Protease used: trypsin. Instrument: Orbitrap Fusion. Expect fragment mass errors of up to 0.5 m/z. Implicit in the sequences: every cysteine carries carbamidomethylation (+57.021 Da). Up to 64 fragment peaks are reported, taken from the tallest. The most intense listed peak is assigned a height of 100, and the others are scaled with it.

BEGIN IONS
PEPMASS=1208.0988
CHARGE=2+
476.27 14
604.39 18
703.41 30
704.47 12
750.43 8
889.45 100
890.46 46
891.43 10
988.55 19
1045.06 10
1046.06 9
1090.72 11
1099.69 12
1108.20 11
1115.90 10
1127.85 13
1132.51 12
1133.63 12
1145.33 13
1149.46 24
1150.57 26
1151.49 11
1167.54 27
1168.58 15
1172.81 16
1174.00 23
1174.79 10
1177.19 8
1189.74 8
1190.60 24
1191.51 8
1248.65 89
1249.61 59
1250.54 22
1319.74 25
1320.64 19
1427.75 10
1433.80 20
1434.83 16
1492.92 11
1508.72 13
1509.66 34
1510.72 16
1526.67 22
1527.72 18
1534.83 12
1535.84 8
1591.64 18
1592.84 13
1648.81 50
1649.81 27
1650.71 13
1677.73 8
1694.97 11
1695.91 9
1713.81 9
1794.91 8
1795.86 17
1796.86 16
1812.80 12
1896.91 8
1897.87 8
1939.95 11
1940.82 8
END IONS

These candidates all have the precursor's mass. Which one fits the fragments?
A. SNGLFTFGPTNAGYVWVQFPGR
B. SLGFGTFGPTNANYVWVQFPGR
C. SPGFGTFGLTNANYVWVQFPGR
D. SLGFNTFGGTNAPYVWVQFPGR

D: SLGFNTFGGTNAPYVWVQFPGR.

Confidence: secure, 99%
What each peak is:
476.27: y4
604.39: y5
703.41: y6
704.47: y6 13C
750.43: b7-NH3
889.45: y7
890.46: y7 13C
988.55: y8
1108.20: y20++
1149.46: b12-H2O
1150.57: b12-NH3
1167.54: b12
1168.58: b12 13C
1248.65: y10
1249.61: y10 13C
1319.74: y11
1320.64: y11 13C
1427.75: b14
1433.80: y12
1434.83: y12 13C
1508.72: b15-H2O
1509.66: b15-NH3
1510.72: b15-NH3 13C
1526.67: b15
1527.72: b15 13C
1534.83: y13
1535.84: y13 13C
1648.81: y15
1649.81: y15 13C
1794.91: b17-NH3
1795.86: y16
1796.86: y16 13C
1896.91: y17
1897.87: y17 13C
1939.95: b18
1940.82: b18 13C